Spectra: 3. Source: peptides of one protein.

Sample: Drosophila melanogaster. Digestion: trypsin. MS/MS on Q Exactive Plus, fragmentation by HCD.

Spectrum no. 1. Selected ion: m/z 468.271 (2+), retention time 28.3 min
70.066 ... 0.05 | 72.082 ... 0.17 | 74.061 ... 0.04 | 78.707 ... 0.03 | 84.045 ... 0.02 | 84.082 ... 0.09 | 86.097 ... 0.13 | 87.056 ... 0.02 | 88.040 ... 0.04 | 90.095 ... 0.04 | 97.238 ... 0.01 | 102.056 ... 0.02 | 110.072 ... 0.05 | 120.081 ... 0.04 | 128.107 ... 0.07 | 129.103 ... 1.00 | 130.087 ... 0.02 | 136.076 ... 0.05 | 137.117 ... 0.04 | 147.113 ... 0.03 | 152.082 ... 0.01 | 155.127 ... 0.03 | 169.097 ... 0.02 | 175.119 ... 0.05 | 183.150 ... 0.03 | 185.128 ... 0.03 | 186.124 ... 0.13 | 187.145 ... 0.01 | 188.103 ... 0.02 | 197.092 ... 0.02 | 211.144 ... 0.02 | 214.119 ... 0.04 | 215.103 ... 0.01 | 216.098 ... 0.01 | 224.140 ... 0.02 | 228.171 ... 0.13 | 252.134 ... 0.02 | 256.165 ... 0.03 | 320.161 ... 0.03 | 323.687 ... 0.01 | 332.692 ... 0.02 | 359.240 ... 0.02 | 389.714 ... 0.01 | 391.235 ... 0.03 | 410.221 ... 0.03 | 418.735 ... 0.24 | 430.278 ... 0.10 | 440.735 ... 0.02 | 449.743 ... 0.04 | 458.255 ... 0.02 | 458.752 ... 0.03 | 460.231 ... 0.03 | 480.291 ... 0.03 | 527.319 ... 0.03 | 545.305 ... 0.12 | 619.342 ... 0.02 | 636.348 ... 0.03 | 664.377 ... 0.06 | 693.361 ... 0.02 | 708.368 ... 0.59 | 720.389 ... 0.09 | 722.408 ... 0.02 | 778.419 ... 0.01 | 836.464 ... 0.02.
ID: VKYDAIAR, 0.99
Ions assigned: V immonium at 72.08 | K-NH3 immonium at 84.08 | L/I immonium at 86.10 | D immonium at 88.04 | Y immonium at 136.08 | y1 at 175.12 | b2-NH3 at 211.14 | b2 at 228.17 | int(AIA) at 256.17 | y3 at 359.24 | b3 at 391.24 | y7-NH3^2 at 410.22 | y7^2 at 418.74 | y4 at 430.28 | y5 at 545.31 | y6 at 708.37 | y7 at 836.46

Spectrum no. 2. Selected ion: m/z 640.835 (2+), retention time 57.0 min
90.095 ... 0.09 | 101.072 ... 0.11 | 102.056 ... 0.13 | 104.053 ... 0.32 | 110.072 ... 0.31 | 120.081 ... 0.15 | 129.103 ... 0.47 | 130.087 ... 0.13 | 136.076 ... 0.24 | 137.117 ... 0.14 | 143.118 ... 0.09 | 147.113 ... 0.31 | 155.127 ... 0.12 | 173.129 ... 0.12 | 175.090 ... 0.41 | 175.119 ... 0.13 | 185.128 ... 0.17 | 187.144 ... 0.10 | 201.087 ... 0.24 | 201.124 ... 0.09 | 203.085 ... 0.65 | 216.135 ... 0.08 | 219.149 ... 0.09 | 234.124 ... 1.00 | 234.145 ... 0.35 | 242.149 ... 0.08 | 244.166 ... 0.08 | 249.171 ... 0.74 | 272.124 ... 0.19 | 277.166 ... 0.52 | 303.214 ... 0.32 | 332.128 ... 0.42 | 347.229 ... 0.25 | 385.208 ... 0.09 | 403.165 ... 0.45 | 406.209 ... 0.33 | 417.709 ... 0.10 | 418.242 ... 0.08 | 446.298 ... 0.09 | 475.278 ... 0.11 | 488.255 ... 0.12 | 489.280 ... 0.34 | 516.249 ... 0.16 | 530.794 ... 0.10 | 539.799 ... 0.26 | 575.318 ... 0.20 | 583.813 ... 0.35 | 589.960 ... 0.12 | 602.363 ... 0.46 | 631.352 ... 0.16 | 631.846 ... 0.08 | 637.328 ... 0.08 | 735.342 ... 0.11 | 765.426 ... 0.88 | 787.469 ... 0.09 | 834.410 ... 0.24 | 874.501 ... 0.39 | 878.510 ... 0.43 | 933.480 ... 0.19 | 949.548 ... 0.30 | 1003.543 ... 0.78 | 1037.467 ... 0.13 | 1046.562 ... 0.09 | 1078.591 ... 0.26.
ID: MAEALYIADRK, 0.90
Ions assigned: E immonium at 102.06 | M immonium at 104.05 | y1-H2O at 129.10 | y1-NH3 at 130.09 | Y immonium at 136.08 | y1 at 147.11 | a2 at 175.09 | int(AL) at 185.13 | int(AE) at 201.09 | b2 at 203.09 | int(AEA) at 272.12 | y2 at 303.21 | b3 at 332.13 | int(AEAL) at 385.21 | b4 at 403.17 | y3 at 418.24 | y8^2 at 475.28 | a5 at 488.26 | y4 at 489.28 | b5 at 516.25 | y9-H2O^2 at 530.79 | y9^2 at 539.80 | y10^2 at 575.32 | y5 at 602.36 | y6 at 765.43 | y7 at 878.51 | y8 at 949.55 | y9 at 1078.59

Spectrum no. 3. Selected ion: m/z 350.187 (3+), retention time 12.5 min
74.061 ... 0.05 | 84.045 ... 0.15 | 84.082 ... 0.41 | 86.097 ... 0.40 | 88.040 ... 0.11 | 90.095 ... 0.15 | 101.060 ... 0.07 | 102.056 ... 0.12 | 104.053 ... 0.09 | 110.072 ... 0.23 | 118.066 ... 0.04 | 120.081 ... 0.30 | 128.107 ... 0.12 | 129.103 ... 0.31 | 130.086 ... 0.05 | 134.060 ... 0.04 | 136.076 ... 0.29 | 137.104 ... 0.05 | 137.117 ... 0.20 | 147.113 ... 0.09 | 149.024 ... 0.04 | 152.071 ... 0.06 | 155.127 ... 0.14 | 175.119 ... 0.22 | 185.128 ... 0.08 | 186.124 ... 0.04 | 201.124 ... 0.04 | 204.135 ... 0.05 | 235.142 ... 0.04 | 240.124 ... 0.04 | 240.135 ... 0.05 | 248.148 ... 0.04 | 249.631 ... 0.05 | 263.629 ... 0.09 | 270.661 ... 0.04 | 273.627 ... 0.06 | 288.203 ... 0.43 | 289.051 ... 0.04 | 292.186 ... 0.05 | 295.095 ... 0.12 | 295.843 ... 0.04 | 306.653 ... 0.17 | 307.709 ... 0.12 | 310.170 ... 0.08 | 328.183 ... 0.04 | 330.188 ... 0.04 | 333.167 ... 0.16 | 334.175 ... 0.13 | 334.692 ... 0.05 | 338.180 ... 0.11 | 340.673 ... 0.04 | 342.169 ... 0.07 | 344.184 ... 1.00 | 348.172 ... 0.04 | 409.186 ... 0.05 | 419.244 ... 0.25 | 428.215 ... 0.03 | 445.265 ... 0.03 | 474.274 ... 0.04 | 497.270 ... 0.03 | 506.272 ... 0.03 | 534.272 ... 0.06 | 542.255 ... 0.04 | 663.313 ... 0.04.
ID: EKKEDMLR, 0.99
Ions assigned: E-H2O immonium at 84.05 | K-NH3 immonium at 84.08 | L/I immonium at 86.10 | D immonium at 88.04 | a1 at 102.06 | M immonium at 104.05 | y1 at 175.12 | b2-H2O at 240.14 | b4-NH3^2 at 249.63 | y2 at 288.20 | b5-H2O^2 at 306.65 | prec-H2O^3 at 344.18 | y3 at 419.24 | b4-H2O at 497.27 | y4 at 534.27 | y5 at 663.31

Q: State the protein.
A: Puff-specific protein Bx42 (Bx42, P39736).

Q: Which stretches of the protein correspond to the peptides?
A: VKYDAIAR (99-106), MAEALYIADRK (290-300), EKKEDMLR (321-328).

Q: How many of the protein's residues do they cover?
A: 5% (27 of 547 residues).